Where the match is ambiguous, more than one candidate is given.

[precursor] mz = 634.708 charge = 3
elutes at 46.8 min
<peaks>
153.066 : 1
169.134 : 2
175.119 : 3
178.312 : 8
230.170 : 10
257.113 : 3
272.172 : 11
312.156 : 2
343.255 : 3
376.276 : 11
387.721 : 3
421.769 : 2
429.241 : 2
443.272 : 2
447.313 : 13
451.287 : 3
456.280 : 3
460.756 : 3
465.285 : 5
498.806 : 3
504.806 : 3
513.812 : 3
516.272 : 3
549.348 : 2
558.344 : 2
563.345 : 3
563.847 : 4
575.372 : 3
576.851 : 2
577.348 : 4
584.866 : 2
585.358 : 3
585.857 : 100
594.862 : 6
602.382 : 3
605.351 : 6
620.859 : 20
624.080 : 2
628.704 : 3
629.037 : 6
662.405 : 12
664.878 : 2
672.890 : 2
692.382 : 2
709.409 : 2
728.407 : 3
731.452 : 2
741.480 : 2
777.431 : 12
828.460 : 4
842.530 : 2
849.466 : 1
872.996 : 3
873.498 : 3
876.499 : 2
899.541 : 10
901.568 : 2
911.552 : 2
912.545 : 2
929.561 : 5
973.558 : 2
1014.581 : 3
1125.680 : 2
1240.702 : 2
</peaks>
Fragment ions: {"376.276": "y1 +K(+229.16)", "447.313": "y2 +A", "575.372": "y3 +Q", "662.405": "y4 +S", "777.431": "y5 +D", "876.499": "y6 +V", "973.558": "y7 +P", "741.480": "b4", "842.530": "b5 +T", "421.769": "b5++", "929.561": "b6 +S", "465.285": "b6++", "513.812": "b7++ +P", "1125.680": "b8 +V", "563.345": "b8++", "1240.702": "b9 +D", "620.859": "b9++", "728.407": "b11++ +SQ", "558.344": "y3-NH3", "911.552": "b6-H2O", "456.280": "b6-H2O++", "504.806": "b7-H2O++", "901.568": "a6", "628.704": "parent-H2O+++", "629.037": "parent-NH3+++", "312.156": "internal PVD", "230.170": "intact tag"}
Matches: {"(+229.16)-RLLETSPVDSQAK(+229.16)": "99%"}
Chemical formula: C77[13C]8H146N20[15N]2O26 | Share of listed intensity explained: 38% | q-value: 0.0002 | Precursor neutral mass: 1901.102 Da

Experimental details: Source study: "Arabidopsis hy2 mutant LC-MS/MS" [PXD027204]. The sample was prepared from Arabidopsis thaliana. Experimental condition: strain: Col-4; material: seedlings; genotype: wild type; medium: half-strength Murashige and Skoog, 1% sucrose, agar; fraction: 5. Enzyme: trypsin. Which instrument and fragmentation? Orbitrap Fusion Lumos and HCD.